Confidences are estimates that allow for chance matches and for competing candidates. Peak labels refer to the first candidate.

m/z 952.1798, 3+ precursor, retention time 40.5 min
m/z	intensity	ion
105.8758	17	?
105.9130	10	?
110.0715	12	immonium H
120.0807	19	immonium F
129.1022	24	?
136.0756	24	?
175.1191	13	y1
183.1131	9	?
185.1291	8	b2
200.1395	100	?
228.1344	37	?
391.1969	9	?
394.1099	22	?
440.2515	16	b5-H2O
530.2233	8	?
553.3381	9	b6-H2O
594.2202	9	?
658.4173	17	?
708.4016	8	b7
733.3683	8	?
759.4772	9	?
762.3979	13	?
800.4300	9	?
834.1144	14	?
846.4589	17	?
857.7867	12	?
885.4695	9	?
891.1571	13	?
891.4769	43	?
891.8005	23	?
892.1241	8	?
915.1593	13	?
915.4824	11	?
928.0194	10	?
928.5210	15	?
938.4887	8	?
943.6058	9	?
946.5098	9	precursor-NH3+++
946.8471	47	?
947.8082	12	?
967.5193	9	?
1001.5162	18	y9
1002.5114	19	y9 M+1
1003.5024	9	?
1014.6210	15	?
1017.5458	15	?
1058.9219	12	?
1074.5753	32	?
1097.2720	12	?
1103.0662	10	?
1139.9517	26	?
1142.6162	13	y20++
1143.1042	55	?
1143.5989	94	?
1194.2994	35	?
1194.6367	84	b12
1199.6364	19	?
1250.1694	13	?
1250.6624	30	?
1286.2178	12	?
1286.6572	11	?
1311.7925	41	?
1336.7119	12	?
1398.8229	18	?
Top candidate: LATATIHNTTAVKRLFDEIAPLCAER [toss-up]

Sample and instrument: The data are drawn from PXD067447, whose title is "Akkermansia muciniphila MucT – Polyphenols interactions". The sample was taken from Akkermansia muciniphila ATCC BAA-835. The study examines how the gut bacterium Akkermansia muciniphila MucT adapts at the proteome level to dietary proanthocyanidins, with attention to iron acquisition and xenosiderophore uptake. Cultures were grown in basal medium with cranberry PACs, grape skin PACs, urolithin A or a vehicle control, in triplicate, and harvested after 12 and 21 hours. The sample: strain: MucT (ATCC BAA-835); material: cells; medium: basal medium; treatment: vehicle control; time: 12 h. Enzymatic digestion was performed using trypsin. Acquired on Orbitrap Exploris 480 with HCD.